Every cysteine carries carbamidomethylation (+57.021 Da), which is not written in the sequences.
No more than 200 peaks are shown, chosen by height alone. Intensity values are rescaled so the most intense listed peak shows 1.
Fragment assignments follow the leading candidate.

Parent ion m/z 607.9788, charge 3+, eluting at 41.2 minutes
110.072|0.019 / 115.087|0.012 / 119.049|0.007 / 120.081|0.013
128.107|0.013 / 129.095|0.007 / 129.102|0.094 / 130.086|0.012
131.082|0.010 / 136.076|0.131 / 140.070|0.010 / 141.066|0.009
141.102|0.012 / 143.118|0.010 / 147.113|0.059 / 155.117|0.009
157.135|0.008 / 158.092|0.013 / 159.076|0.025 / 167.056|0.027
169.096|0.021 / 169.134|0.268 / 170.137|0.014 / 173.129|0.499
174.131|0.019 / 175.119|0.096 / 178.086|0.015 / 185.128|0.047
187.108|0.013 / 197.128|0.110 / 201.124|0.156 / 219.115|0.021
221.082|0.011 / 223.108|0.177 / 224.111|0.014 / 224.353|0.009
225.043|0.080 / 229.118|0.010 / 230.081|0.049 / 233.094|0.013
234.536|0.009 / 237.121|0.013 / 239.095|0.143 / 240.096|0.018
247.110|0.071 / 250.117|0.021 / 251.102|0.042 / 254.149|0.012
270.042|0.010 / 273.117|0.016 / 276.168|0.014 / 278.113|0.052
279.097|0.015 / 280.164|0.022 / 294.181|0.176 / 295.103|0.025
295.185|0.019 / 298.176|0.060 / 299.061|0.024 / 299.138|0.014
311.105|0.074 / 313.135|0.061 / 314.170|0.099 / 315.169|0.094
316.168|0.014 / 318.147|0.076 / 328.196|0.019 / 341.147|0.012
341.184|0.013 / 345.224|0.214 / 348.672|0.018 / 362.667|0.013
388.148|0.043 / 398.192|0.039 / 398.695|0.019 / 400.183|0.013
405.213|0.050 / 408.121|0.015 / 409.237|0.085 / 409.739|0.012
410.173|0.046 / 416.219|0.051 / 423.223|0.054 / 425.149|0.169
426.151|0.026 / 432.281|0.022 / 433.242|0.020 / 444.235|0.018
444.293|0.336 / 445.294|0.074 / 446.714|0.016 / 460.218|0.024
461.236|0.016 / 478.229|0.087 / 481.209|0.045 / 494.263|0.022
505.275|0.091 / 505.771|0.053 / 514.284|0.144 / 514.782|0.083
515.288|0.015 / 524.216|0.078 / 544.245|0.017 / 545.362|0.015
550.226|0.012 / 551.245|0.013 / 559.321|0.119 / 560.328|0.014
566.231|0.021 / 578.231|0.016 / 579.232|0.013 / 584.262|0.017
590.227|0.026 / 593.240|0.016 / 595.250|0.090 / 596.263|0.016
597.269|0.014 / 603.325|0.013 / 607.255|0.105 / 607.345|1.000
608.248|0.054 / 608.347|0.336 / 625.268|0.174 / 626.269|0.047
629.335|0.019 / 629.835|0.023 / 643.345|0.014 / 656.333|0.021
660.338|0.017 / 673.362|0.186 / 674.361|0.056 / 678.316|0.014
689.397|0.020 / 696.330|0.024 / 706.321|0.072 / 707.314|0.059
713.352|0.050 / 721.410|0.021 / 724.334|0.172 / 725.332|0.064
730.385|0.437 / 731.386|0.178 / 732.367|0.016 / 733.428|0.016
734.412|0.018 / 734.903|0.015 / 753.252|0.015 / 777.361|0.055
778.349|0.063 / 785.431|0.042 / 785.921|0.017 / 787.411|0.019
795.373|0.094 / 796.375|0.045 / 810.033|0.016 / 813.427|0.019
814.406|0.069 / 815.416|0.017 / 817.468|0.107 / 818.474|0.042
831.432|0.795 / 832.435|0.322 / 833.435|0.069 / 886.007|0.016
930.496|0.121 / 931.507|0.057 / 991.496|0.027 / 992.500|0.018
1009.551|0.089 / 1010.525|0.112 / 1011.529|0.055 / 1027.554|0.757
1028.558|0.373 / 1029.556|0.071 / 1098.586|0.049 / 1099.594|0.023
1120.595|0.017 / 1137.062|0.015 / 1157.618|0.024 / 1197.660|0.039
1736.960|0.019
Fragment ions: int TG-CO 131.082; immonium Y 136.076; int TG-H2O 141.066; int AP-CO 141.102; y1-NH3 158.092; int TG 159.076; int AP 169.096; int PV-CO 169.134; int PV-CO+i 170.137; a2 173.129; a2+i 174.131; y1 175.119; int PV 197.128; b2 201.124; int M[Oxidation]V-CO 219.115; int M[Oxidation]V 247.110; int NY-CO 250.117; int TGN 273.117; int NY 278.113; y5²⁺ 280.164; int PVT 298.176; int YM[Oxidation] 311.105; b3 315.169; int M[Oxidation]VA 318.147; y3-NH3 328.196; y3 345.224; int TGND 388.148; int YM[Oxidation]V 410.173; y8²⁺ 416.219; int NYM[Oxidation] 425.149; int NYM[Oxidation]+i 426.151; y4 444.293; y4+i 445.294; b4-H2O 460.218; b4 478.229; int YM[Oxidation]VA 481.209; y10-H2O²⁺ 505.275; y10²⁺ 514.284; y10²⁺+i 514.782; y10²⁺+2i 515.288; int NYM[Oxidation]V 524.216; y5 559.321; y5+i 560.328; a5 597.269; b5 625.268; b5+i 626.269; y6-NH3 656.333; b6-CH4SO 660.338; y6 673.362; y6+i 674.361; b6-H2O 706.321; b6-NH3 707.314; y7-NH3 713.352; b6 724.334; b6+i 725.332; y7 730.385; y7+i 731.386; b7-H2O 777.361; b7-NH3 778.349; b7 795.373; b7+i 796.375; y8-H2O 813.427; y8-NH3 814.406; y8-NH3+i 815.416; y8 831.432; y8+i 832.435; y8+2i 833.435; y9 930.496; y9+i 931.507; b9 991.496; b9+i 992.500; y10-H2O 1009.551; y10-NH3 1010.525; y10-NH3+i 1011.529; y10 1027.554; y10+i 1028.558; y10+2i 1029.556; y11 1098.586; y11+i 1099.594; y12 1197.660
Shortlist:
  SINYM[Oxidation]VAPVTGNDVGIR: confident, 99%
PTMs: oxidation on M5
Formula: C78H128N22O26S
Calculated mass: 1820.9091 Da
Mass error: +3.0 ppm
Intensity explained: 66%
Bonds covered: 14 of 16
Protein: Syntenin-1 (SDCBP, O00560)
Protein's organism: Homo sapiens

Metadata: Sampled organism(s): Homo sapiens. Spectra were acquired by HCD fragmentation.